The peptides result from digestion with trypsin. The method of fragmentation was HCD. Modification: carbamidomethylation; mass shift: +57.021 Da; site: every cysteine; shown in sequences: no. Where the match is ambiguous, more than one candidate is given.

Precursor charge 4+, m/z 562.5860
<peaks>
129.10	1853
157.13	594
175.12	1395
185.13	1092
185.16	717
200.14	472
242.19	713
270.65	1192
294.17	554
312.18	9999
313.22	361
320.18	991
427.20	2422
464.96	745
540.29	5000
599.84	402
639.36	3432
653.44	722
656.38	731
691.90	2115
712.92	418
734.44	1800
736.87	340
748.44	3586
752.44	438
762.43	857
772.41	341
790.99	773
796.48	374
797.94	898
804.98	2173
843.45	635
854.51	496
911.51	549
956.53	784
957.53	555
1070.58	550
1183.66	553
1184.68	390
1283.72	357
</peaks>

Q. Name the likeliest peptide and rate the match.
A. LALKNIASMVRAGGLLVIDHR (confidence 99%)

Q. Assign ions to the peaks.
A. a2+ = 157.13 | y1+ = 175.12 | b2+ = 185.13 | int(LK) = 242.19 | y4++ = 270.65 | y2-H2O+ = 294.17 | y2+ = 312.18 | int(ALK) = 313.22 | y5++ = 320.18 | y3+ = 427.20 | y4+ = 540.29 | y5+ = 639.36 | b6+ = 653.44 | b14++ = 691.90 | b15++ = 748.44 | y6+ = 752.44 | y14++ = 762.43 | y15++ = 797.94 | b16++ = 804.98 | b17++ = 854.51 | y17++ = 911.51

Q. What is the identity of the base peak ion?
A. That peak, m/z 312.18, is y2+: the last 2 residues (HR), charge 1+.